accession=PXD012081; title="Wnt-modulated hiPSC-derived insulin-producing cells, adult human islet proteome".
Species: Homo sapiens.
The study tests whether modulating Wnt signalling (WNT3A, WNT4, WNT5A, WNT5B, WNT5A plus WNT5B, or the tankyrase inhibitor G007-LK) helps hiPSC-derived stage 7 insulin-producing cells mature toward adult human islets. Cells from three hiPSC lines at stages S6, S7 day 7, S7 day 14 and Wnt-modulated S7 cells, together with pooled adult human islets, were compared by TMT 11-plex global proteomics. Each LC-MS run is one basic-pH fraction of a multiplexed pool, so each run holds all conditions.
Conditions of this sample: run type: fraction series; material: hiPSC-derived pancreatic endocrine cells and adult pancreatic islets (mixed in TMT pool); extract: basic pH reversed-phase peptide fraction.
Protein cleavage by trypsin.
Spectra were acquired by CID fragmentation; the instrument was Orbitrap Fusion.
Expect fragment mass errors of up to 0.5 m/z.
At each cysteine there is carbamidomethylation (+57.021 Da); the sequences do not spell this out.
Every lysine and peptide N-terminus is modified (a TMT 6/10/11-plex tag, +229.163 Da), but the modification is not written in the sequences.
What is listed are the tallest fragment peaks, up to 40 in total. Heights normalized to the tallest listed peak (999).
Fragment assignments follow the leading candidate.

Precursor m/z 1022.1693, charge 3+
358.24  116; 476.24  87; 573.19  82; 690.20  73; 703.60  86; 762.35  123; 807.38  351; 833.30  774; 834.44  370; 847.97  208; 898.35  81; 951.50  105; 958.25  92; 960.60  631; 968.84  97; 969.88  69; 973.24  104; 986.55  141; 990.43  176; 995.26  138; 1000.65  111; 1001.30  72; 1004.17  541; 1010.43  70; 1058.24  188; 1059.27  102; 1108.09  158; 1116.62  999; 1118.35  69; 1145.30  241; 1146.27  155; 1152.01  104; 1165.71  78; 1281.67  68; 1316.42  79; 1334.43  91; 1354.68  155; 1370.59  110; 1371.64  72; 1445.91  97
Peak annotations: 690.20 y5, 1334.43 y12, 847.97 y16^2+, 960.60 y18^2+ +PQ, 1004.17 y19^2+ +S, 1116.62 y21^2+ +PQ, 1152.01 y22^2+ +A, 358.24 b1 +Q, 762.35 b5, 833.30 b6 +A, 1145.30 b9 +PQS, 573.19 b9^2+, 1370.59 b11 +PQ, 1445.91 b26^2+, 1001.30 y8-H2O, 1316.42 y12-H2O, 951.50 y18-H2O^2+, 995.26 y19-NH3^2+ or y19-H2O^2+, 834.44 b6 13C, 1146.27 b9 13C, 1371.64 b11 13C
Candidate sequences:
* QPPPLAPQSPQGGVM[+15.9949]GGSNSNQQQQMR	medium
* QPPPLAPQSPQGGVMGGSNSNQQQQM[+15.9949]R	very low
Organism: Homo sapiens
Neutral mass: 3063.486 Da